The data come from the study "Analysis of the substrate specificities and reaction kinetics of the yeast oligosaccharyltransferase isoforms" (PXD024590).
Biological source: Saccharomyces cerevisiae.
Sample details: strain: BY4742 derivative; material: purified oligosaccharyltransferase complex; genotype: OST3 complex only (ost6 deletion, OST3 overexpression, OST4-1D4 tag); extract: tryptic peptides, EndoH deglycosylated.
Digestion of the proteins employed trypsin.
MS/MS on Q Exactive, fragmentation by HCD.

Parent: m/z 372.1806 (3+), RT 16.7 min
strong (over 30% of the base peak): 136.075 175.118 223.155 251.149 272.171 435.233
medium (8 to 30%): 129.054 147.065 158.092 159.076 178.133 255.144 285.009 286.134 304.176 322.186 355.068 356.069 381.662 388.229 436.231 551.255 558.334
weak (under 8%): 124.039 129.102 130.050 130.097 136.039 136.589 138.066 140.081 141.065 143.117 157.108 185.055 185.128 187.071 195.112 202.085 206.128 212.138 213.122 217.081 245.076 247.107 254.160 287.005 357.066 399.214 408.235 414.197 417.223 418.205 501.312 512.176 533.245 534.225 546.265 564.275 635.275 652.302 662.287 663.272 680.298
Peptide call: HLANDEYPR, confident, 99%
Cleavages seen: 7 of 8
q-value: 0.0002
Measured neutral mass: 1113.520 Da
Residues whose order the peaks leave open: H1-L2
Explained peaks:
m/z 136.075: imm. Y
m/z 136.589: y2++
m/z 157.108: y1-H2O
m/z 158.092: y1-NH3
m/z 175.118: y1
m/z 185.128: internal LA
m/z 217.081: internal DE-CO
m/z 223.155: a2
m/z 245.076: internal DE
m/z 251.149: b2
m/z 254.160: y2-H2O
m/z 255.144: y2-NH3
m/z 272.171: y2
m/z 304.176: b3-H2O
m/z 322.186: b3
m/z 408.235: a4
m/z 414.197: internal LAND
m/z 417.223: y3-H2O
m/z 418.205: y3-NH3
m/z 435.233: y3
m/z 436.231: b4
m/z 533.245: b5-H2O
m/z 534.225: b5-NH3
m/z 546.265: y4-H2O
m/z 551.255: b5
m/z 564.275: y4
m/z 652.302: a6
m/z 662.287: b6-H2O
m/z 663.272: b6-NH3
m/z 680.298: b6